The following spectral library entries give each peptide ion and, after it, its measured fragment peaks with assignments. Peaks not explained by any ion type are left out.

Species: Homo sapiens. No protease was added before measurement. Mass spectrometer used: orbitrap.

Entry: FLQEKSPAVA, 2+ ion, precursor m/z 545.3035
84.044	16	imm. E-H2O
84.081	19	imm. K-NH3
86.097	67	imm. L/I
90.056	10	y1+
101.072	25	imm. Q
120.081	100	imm. F
189.124	29	y2+
233.165	96	a2+
261.160	22	b2+
268.165	11	internal-PAV
357.216	15	y4+
389.219	16	b3+
473.235	11	internal-QEKS
518.262	11	b4+
701.381	11	y7+
733.390	22	b6+
812.410	10	y8-NH3+
829.432	9	y8+
830.441	13	b7+
901.477	33	b8+
Est. probability: 99%